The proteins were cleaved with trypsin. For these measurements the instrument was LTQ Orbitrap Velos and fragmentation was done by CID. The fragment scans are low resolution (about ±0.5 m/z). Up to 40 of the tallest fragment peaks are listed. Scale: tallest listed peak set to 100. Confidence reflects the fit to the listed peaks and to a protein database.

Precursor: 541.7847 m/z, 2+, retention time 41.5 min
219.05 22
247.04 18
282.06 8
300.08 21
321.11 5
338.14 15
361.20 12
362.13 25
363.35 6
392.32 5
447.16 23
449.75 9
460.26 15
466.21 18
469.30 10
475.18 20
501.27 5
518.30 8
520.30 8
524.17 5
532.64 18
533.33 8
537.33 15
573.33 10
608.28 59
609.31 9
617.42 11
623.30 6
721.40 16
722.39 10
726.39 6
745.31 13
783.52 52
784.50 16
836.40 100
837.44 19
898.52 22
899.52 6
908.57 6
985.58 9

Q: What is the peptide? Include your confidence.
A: FVDLAAQYR 99%

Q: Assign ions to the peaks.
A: 338.14 y2 | 466.21 y3 | 537.33 y4 | 608.28 y5 | 721.40 y6 | 361.20 y6++ | 836.40 y7 | 247.04 b2 | 362.13 b3 | 475.18 b4 | 617.42 b6 | 745.31 b7 | 908.57 b8 | 321.11 y2-NH3 | 219.05 a2 | 518.30 a5 | 532.64 precursor-H2O++ | 609.31 y5 iso1 | 837.44 y7 iso1

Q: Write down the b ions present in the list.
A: b2, b3, b4, b6, b7 and b8.

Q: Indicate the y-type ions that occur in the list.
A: y2, y3, y4, y5, y6 and y7.